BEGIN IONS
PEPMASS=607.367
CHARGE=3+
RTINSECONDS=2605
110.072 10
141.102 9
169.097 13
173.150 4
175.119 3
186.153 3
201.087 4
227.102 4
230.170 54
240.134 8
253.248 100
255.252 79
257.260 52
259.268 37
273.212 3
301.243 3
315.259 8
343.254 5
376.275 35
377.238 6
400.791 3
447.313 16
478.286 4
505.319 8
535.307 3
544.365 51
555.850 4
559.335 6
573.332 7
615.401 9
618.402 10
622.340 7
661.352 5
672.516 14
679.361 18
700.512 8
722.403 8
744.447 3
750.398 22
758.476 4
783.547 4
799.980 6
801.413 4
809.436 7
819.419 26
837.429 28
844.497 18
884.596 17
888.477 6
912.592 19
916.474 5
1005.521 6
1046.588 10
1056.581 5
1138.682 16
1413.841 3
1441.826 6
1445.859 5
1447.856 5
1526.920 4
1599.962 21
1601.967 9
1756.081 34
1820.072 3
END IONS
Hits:
* (tmt)-LK(tmt)M(ox)EPELEK(tmt) [high, 90%]
Modified residues: a TMT 6/10/11-plex tag on the N-terminus, a TMT 6/10/11-plex tag on K2, oxidation on M3 and a TMT 6/10/11-plex tag on K9
Explained intensity: 23%
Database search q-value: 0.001
Fragment annotation: tag ion (230.17), a1 (315.26), b1 (343.25), y1 (376.28), y2 (505.32), y3 (618.40), a2 (672.52), b2 (700.51), b3-CH4SO (783.55), y5 (844.50), b4-CH4SO (912.59), y7-CH4SO (1056.58), b6-CH4SO (1138.68), y8-CH4SO (1413.84), parent (1820.07)

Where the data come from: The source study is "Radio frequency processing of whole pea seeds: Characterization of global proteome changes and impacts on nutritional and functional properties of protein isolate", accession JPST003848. Species sampled: Lathyrus oleraceus subsp. oleraceus. Sample details: material: seed protein isolate. Proteins were subjected to digestion with trypsin. What were the spectra measured on? Q Exactive.